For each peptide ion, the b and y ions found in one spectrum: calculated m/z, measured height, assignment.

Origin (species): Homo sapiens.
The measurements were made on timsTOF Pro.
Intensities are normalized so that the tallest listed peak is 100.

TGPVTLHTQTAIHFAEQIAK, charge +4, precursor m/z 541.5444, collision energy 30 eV
BEGIN PEAKS
331.23,73 "y3"
459.29,63 "y4"
472.25,74 "y8^2"
659.37,62 "y6"
678.87,48 "y12^2"
679.36,65 "b13^2"
706.39,41 "b7"
729.39,73 "y13^2"
788.42,33 "b15^2"
797.92,49 "y14^2"
806.44,100 "y7"
807.44,35 "b8"
852.94,39 "b16^2"
854.46,30 "y15^2"
904.99,51 "y16^2"
935.49,53 "b9"
943.50,59 "y8"
954.52,90 "y17^2"
1056.58,15 "y9"
1127.62,10 "y10"
1356.73,54 "y12"
END PEAKS

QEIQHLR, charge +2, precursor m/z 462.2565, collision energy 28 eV
BEGIN PEAKS
288.20,100 "y2"
371.19,75 "b3"
425.26,89 "y3"
553.32,81 "y4"
636.31,37 "b5"
666.40,64 "y5"
795.45,30 "y6"
END PEAKS

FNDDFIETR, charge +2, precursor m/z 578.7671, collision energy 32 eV
BEGIN PEAKS
262.12,30 "b2"
276.17,30 "y2"
377.15,44 "b3"
405.21,40 "y3"
492.17,49 "b4"
518.29,20 "y4"
665.36,35 "y5"
780.39,100 "y6"
895.42,48 "y7"
1009.46,60 "y8"
END PEAKS

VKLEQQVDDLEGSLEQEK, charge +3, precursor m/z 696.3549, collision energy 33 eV
BEGIN PEAKS
276.16,46 "y2"
404.21,38 "y3"
470.30,25 "b4"
470.76,46 "b8^2"
516.76,45 "y9^2"
528.27,36 "b9^2"
533.26,36 "y4"
574.28,52 "y10^2"
584.81,31 "b10^2"
598.36,29 "b5"
646.34,67 "y5"
726.41,43 "b6"
733.37,59 "y6"
790.39,100 "y7"
825.48,25 "b7"
842.43,28 "b15^2"
919.44,39 "y8"
940.51,31 "b8"
1032.52,35 "y9"
1055.54,57 "b9"
1147.55,23 "y10"
1168.62,24 "b10"
1262.57,24 "y11"
1297.66,28 "b11"
END PEAKS

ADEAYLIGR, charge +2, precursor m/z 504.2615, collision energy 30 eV
BEGIN PEAKS
316.11,89 "b3"
345.22,100 "y3"
387.15,99 "b4"
458.31,78 "y4"
621.37,71 "y5"
692.41,37 "y6"
821.45,76 "y7"
936.48,43 "y8"
END PEAKS

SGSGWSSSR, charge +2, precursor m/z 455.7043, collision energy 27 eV
BEGIN PEAKS
349.18,35 "y3"
436.22,42 "y4"
622.29,100 "y5"
679.32,43 "y6"
766.35,32 "y7"
END PEAKS